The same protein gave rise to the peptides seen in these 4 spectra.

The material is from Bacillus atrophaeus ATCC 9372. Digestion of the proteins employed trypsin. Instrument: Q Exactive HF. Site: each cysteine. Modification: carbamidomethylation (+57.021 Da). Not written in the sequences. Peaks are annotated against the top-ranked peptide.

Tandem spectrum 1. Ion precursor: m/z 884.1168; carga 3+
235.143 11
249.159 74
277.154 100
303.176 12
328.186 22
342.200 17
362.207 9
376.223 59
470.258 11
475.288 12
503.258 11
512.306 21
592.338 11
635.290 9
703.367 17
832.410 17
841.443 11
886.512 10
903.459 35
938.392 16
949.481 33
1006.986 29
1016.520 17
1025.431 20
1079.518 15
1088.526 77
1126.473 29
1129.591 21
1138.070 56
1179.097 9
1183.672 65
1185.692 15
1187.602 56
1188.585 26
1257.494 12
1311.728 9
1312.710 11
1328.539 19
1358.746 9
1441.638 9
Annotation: 249.159: a2 | 277.154: b2 | 303.176: y3 | 362.207: int(YVV) | 376.223: b3 | 475.288: b4 | 503.258: y5 | 703.367: y7 | 832.410: y8 | 841.443: y16^2+ | 903.459: y9 | 949.481: y18^2+ | 1006.986: y19^2+ | 1016.520: y10 | 1079.518: y20-18^2+ | 1088.526: y20^2+ | 1138.070: y21^2+ | 1179.097: y22-17^2+ | 1187.602: y22^2+ | 1358.746: y13
Suggested sequence: IYVVYDSEGEHTKLLAESIAEGAR
How sure: near certain, 99%
Also possible: nothing close
Looks chimeric with: DVILAMTSSTDSQMNR (2+, m/z 884.91): 328.186: b3 | 512.306: b5 | 635.290: y5 | 938.392: y8 | 1025.431: y9 | 1126.473: y10 | 1441.638: y13

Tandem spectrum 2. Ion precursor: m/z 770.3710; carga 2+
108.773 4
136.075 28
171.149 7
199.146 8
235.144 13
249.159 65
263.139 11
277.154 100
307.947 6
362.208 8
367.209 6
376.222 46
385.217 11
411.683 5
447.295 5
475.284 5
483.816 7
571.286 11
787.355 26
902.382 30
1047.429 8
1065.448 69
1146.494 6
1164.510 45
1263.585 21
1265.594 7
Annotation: 136.075: imm(Y) | 235.144: int(YV-28) | 249.159: a2 | 263.139: int(YV) | 277.154: b2 | 362.208: int(YVV) | 367.209: y3-18 | 376.222: b3 | 385.217: y3 | 447.295: a4 | 475.284: b4 | 571.286: y5 | 787.355: y7 | 902.382: y8 | 1047.429: y9-18 | 1065.448: y9 | 1146.494: y10-18 | 1164.510: y10 | 1263.585: y11
Suggested sequence: IYVVYDSEGEHTK
How sure: near certain, 99%
Also possible: nothing close

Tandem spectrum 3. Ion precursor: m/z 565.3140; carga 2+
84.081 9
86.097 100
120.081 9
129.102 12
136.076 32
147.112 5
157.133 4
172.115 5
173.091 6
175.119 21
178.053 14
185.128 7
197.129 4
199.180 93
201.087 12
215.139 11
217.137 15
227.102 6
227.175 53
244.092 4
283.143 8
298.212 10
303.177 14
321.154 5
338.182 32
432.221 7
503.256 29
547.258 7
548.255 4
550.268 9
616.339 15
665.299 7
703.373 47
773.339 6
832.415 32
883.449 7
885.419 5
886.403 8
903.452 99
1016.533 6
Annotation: 86.097: imm(L/I) | 157.133: int(LA-28) | 173.091: int(AE-28) | 175.119: y1 | 185.128: int(LA) | 199.180: a2 | 201.087: int(AE) | 227.175: b2 | 298.212: b3 | 303.177: y3 | 432.221: y4 | 503.256: y5 | 616.339: y6 | 703.373: y7 | 832.415: y8 | 903.452: y9 | 1016.533: y10
Suggested sequence: LLAESIAEGAR
How sure: near certain, 99%
Also possible: nothing close

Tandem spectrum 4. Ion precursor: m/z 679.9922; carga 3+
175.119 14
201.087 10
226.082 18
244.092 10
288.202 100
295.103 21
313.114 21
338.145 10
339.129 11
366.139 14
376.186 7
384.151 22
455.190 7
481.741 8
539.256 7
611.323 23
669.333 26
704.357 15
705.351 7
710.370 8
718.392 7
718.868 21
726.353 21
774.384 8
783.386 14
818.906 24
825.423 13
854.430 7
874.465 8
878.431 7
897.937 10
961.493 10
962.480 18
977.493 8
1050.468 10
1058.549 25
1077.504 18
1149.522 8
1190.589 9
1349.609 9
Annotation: 175.119: y1 | 201.087: int(AE) | 226.082: b2-18 | 244.092: b2 | 288.202: y2 | 313.114: b3-18 | 376.186: int(EVF) | 384.151: b4-18 | 455.190: b5-18 | 481.741: y8^2+ | 539.256: y9^2+ | 611.323: y5 | 669.333: y11^2+ | 718.868: y12^2+ | 726.353: y6 | 774.384: y13-18^2+ | 783.386: y13^2+ | 818.906: y14^2+ | 825.423: y7 | 854.430: y15^2+ | 897.937: y16^2+ | 962.480: y8 | 1077.504: y9 | 1190.589: y10
Suggested sequence: ENSAAEVFIDHVDHADIR
How sure: near certain, 99%
Also possible: nothing close
Looks chimeric with: KPYVMVCVPSGITAVEER (3+, m/z 679.02): 704.357: y6 | 718.392: b6 | 874.465: y8 | 961.493: y9 | 977.493: b8 | 1058.549: y10

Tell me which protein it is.
Oxidoreductase associated to oxygen stress (BATR1942_02110, A0ABN3Z628).

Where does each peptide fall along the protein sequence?
IYVVYDSEGEHTK (3-15), IYVVYDSEGEHTKLLAESIAEGAR (3-26), LLAESIAEGAR (16-26), ENSAAEVFIDHVDHADIR (27-44).

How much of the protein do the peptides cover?
Out of 176 residues, 42; that is 24%.